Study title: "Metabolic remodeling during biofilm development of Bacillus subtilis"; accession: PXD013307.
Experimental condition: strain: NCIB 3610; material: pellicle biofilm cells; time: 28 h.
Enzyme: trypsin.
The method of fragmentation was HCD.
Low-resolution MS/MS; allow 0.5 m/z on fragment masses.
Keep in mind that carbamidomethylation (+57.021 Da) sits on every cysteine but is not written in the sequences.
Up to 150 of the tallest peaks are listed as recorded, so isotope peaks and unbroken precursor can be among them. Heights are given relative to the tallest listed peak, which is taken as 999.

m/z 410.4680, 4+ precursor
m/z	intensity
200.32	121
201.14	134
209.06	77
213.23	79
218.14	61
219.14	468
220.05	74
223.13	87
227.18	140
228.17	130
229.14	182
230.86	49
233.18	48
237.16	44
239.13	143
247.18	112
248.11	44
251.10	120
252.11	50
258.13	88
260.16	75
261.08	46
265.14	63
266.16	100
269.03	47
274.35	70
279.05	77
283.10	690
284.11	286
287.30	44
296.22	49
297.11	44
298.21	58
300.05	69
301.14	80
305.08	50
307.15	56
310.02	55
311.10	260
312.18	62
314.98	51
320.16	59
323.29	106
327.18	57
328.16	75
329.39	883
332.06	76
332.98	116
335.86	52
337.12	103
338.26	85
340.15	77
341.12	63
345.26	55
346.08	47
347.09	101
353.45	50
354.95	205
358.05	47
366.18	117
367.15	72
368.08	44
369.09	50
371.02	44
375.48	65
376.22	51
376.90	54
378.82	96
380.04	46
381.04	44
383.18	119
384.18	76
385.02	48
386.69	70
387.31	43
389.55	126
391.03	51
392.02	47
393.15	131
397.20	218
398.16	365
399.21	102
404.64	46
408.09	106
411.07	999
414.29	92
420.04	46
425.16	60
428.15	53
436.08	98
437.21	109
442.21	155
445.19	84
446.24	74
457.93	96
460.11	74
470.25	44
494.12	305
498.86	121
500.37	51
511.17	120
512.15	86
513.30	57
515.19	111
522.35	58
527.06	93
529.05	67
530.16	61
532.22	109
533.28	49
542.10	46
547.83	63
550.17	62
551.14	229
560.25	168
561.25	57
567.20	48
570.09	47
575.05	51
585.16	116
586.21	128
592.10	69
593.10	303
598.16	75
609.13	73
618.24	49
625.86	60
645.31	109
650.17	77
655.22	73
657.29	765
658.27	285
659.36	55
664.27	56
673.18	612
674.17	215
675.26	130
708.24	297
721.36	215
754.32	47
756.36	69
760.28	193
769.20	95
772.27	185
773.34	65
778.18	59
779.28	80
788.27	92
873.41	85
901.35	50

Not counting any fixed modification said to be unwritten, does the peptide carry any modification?
The answer is no.

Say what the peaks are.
[(260.16, "y2"), (397.20, "y3"), (560.25, "y4"), (657.29, "y5"), (329.39, "y5^2"), (756.36, "y6"), (414.29, "y7^2"), (258.13, "a3"), (442.21, "b4 or b8^2"), (561.25, "y4 iso1"), (658.27, "y5 iso1")]

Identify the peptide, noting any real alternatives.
{"NGNRPSWAVPYHIK": "99%"}

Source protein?
Uncharacterized metallophosphoesterase YunD (yunD, O32133), residues 112 to 125.